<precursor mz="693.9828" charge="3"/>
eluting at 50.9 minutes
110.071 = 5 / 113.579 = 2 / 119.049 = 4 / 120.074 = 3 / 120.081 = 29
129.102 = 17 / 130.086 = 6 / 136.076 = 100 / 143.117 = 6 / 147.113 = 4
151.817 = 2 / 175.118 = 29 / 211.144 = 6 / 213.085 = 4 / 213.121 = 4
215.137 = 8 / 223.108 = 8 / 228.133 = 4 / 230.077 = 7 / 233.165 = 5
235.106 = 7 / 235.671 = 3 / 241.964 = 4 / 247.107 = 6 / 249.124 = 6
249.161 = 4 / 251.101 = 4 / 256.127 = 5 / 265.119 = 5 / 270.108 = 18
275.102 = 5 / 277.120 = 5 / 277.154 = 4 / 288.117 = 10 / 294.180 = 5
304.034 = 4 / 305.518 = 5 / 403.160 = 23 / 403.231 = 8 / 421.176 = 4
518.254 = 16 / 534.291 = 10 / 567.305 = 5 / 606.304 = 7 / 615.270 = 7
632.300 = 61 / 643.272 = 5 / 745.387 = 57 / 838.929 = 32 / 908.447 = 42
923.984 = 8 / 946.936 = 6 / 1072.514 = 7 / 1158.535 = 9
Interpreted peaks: y1 175.118, y3 403.231, y4 518.254, y5 632.300, y6 745.387, y7 908.447, y9 1158.535, b3 421.176, y5-NH3 615.270, b2-H2O 275.102, b3-H2O 403.160, a2 265.119, internal SY-CO 223.108, internal LN 228.133, internal ND 230.077, internal YL-CO 249.161, internal SY 251.101, internal YL 277.154, imm Y 136.076
Candidate peptides:
1. EYQLNDSASYYLNDLDR via the M+1 peak | 90%
Modified residues: none
Explained intensity: 60%
Bonds covered: 8 of 16
From protein: Guanine nucleotide-binding protein G(i) subunit alpha-3 (GNAI3, P08754)
Residues: 145-161
Organism: Homo sapiens
Measured neutral mass: 2078.927 Da (M+1 peak)

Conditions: The sample originates from Homo sapiens. Digestion of the proteins employed trypsin. Spectra were acquired by HCD fragmentation.